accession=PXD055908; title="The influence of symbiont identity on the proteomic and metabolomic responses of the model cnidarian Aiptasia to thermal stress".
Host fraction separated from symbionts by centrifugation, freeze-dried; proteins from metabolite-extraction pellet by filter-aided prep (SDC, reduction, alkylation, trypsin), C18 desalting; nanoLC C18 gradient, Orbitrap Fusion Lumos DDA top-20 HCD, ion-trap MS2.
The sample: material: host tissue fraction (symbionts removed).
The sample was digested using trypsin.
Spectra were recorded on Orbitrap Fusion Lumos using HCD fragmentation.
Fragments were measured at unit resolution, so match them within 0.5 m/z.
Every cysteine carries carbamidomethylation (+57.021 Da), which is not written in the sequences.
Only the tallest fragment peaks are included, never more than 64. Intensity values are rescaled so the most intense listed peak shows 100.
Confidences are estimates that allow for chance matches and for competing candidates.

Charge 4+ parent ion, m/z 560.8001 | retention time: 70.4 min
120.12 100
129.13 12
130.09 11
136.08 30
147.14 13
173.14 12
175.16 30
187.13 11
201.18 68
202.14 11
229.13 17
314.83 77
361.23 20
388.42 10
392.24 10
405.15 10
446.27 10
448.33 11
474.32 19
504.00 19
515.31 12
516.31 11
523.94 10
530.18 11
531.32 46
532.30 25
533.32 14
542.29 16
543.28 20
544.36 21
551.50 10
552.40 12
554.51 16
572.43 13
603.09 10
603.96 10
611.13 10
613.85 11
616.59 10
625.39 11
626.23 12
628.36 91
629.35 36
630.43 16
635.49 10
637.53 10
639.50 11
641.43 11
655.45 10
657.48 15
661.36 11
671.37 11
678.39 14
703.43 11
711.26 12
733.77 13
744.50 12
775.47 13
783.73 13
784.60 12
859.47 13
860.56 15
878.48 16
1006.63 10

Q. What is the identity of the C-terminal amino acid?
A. K, that is, lysine.

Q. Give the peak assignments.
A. 120.12 (immonium F), 129.13 (y1-H2O), 147.14 (y1), 173.14 (b2), 229.13 (y2-NH3), 504.00 (y9(2+)), 544.36 (y5), 554.51 (y10(2+)), 625.39 (y12(2+)), 628.36 (b18(3+)), 639.50 (y6-H2O), 657.48 (y6), 744.50 (y7), 859.47 (y8), 878.48 (b8), 1006.63 (y9)

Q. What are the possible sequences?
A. DGFISKDDLAATFDSLGKLVK, high

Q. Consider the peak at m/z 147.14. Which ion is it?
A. m/z 147.14: y1, the last residue (K), charge 1+.

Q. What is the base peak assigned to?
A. m/z 120.12 is identified as immonium F, representing the immonium ion of phenylalanine.

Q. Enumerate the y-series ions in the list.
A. y1, y5, y6, y7, y8, y9, y10 and y12.

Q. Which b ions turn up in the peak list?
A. b2, b8 and b18.